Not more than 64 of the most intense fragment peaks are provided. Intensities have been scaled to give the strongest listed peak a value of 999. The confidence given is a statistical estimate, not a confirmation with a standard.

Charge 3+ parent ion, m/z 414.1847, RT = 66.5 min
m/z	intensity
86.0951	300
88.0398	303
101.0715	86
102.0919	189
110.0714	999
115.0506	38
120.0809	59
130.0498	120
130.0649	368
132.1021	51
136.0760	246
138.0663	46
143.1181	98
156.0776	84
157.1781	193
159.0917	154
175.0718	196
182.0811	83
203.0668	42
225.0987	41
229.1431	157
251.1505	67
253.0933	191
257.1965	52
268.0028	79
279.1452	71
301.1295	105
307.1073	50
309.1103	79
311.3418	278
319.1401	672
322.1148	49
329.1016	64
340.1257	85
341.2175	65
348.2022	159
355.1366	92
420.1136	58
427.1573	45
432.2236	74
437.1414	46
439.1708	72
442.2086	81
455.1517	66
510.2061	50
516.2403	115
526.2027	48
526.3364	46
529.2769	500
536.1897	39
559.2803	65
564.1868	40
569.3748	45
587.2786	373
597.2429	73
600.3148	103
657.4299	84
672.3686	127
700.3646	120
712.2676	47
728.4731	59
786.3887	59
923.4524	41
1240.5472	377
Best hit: DSDHWAPIHY (confidence 0.99)
Modified residues: none
Molecular formula: C57H73N15O17
Error: +1.1 ppm
Intensity explained: 55%
Cleavages seen: 8 of 9
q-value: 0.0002
Protein: Krev interaction trapped protein 1 (KRIT1, O00522)
Organism: Homo sapiens
Order not fixed by the main ion series: D1-S2
Assignments: 86.0951 -> Imm-L/I; 88.0398 -> a1; 110.0714 -> Imm-H; 136.0760 -> Imm-Y; 159.0917 -> Imm-W; 175.0718 -> a2; 182.0811 -> y1; 203.0668 -> b2; 225.0987 -> DH-CO internal; 251.1505 -> IH internal; 253.0933 -> DH internal; 301.1295 -> y2-H2O; 319.1401 -> y2; 322.1148 -> SDH-H2O internal; 340.1257 -> SDH internal; 348.2022 -> PIH internal; 427.1573 -> a4; 432.2236 -> y3; 437.1414 -> b4-H2O; 439.1708 -> DHW internal; 455.1517 -> b4; 510.2061 -> DHWA internal; 526.2027 -> SDHW internal; 529.2769 -> y4; 600.3148 -> y5; 712.2676 -> b6; 786.3887 -> y6; 923.4524 -> y7

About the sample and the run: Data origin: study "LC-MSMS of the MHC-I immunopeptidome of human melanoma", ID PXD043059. Sample source (organism): Homo sapiens. Recorded for this sample: extract: MHC class I immunoprecipitated peptides. The samples were not digested with a protease. The experiment used orbitrap as its mass spectrometer.